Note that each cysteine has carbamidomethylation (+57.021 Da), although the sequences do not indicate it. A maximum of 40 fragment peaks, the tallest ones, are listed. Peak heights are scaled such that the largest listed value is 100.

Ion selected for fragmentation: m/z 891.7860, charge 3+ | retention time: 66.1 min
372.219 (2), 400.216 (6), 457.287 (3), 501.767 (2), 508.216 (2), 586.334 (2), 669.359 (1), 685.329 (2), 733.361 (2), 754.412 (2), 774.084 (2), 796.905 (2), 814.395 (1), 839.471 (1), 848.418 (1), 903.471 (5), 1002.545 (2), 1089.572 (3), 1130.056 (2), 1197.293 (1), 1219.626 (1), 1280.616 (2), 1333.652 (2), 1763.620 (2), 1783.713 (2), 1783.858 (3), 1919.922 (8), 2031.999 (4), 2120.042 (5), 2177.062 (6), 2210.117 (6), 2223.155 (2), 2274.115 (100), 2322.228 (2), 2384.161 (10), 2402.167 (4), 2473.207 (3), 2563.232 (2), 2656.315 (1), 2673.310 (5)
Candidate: LSAQPGSLCGLSAVDQSVGIM(+15.99)EPGKR, 0.99
Modified residues: oxidation on M21; Precursor mass error: +3.7 ppm; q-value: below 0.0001
Fragment annotation: 2274.115 -> y22 | 2384.161 -> y23-H2O | 1919.922 -> y18 | 2210.117 -> y22-CH4SO | 400.216 -> b4 | 2177.062 -> y21 | 903.471 -> y8 | 2673.310 -> precursor | 2120.042 -> y20 | 2402.167 -> y23 | 2473.207 -> y24 | 1089.572 -> y10 | 457.287 -> y4 | 733.361 -> y6 | 1280.616 -> y25^2 | 754.412 -> b8 | 501.767 -> y9^2 | 1002.545 -> y9 | 586.334 -> y5 | 839.471 -> y8-CH4SO

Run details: Digest: trypsin. Which instrument? timsTOF Pro.